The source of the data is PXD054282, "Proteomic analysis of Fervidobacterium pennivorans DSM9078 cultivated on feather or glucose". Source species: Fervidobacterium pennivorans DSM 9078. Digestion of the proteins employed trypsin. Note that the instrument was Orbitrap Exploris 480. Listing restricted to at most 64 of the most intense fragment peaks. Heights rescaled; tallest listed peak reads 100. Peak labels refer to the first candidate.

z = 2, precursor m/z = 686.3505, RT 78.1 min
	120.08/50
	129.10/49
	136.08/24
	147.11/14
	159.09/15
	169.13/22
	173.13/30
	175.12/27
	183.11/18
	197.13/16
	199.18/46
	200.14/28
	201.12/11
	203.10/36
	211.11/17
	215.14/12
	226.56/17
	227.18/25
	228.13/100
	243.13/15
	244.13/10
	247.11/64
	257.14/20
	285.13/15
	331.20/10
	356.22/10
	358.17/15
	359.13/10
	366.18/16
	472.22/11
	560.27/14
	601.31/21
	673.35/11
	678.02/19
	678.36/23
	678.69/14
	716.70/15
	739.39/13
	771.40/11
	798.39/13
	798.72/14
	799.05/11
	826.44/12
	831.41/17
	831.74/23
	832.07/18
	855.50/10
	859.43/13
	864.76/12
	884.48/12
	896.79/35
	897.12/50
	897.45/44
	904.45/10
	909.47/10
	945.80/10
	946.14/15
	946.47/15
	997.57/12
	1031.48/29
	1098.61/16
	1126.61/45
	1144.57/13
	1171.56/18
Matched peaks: 203.10 = y2, 331.20 = y3, 560.27 = y5, 673.35 = y6, 859.43 = y7, 1031.48 = y9, 1144.57 = y10, 228.13 = b2, 211.11 = b2-NH3, 200.14 = a2, 358.17 = internal NDK, 472.22 = internal IGDW, 159.09 = immonium W
What it could be: {"INIGDWINDKPS": "99%"}
Precursor error: +2.5 ppm | Bonds covered: 7 of 11 | Taxon: Fervidobacterium pennivorans | Measured neutral mass: 1370.686 Da